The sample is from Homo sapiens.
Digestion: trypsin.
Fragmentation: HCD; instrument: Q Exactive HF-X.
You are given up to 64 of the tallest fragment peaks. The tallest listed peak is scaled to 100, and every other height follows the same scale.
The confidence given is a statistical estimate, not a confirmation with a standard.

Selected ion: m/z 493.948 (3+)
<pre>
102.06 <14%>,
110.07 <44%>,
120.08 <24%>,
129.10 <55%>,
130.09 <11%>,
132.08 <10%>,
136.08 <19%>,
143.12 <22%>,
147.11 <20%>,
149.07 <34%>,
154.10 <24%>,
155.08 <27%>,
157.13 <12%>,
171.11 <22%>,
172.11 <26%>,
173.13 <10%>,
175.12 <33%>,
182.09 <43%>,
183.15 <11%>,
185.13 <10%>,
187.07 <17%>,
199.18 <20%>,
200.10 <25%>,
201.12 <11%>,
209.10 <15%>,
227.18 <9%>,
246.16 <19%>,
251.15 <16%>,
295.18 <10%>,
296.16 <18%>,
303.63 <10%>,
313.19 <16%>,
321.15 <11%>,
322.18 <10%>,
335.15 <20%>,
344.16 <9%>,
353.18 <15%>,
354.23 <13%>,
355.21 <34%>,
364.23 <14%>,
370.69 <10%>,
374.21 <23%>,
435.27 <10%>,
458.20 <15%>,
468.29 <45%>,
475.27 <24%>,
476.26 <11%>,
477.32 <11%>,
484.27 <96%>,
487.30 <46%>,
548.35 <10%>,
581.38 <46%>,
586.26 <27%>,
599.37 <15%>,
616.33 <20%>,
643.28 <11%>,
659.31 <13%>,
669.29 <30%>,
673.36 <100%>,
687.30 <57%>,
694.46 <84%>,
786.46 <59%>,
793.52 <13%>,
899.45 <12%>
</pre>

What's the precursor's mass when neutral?
Subtract 1.00728 from the m/z and multiply the result by 3: 1478.822 Da.

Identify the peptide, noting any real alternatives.
ERGDQTVLILHAK [very high, 99%]

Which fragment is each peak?
147.11,y1
355.21,y3
468.29,y4
581.38,y5
694.46,y6
793.52,y7
458.20,b4
586.26,b5
687.30,b6
344.16,b6^2
899.45,b8
129.10,y1-H2O
130.09,y1-NH3
201.12,y2-NH3
669.29,b6-H2O
335.15,b6-H2O^2
102.06,a1
659.31,a6
322.18,LHA internal
364.23,ILH internal
435.27,ILHA internal
477.32,LILH internal
110.07,imm(H)

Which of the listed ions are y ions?
y1, y3, y4, y5, y6 and y7.